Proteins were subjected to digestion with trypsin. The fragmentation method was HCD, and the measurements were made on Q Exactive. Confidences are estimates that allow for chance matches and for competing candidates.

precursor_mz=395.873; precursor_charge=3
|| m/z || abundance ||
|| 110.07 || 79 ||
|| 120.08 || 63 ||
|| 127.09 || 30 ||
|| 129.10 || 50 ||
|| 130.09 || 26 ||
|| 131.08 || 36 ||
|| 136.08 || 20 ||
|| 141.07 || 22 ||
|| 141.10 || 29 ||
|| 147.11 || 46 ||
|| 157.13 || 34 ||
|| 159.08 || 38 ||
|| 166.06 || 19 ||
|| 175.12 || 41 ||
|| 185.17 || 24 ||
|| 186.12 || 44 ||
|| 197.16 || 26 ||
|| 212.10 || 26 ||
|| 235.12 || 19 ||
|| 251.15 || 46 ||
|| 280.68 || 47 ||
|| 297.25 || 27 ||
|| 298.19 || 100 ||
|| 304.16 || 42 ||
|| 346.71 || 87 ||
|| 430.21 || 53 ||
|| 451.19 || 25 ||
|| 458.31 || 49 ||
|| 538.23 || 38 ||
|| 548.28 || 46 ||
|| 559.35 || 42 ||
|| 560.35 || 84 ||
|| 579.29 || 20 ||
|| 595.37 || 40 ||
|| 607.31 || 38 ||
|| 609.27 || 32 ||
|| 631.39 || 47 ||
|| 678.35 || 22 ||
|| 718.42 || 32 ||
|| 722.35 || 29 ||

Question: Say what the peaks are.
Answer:
y_1 +K	147.11
y_4 +SC[+57.0215]G	451.19
y_5 +S	538.23
y_6 +A	609.27
y_7 +L	722.35
y_8^2 +H	430.21
y_1-H2O	129.10
y_1-NH3	130.09
a_2	186.12
immonium H	110.07

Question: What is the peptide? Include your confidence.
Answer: NVLHLASSC[+57.0215]GK
ID confidence: 99%

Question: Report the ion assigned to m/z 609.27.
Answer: For m/z 609.27, the assignment is y_6: the last 6 residues (ASSCGK), charge 1+.

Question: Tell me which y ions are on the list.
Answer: y1, y4, y5, y6, y7 and y8.

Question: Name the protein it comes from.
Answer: Inhibitor of Bruton tyrosine kinase (IBTK, A0A3Q2U7Z3, Gallus gallus), residues 54 to 64.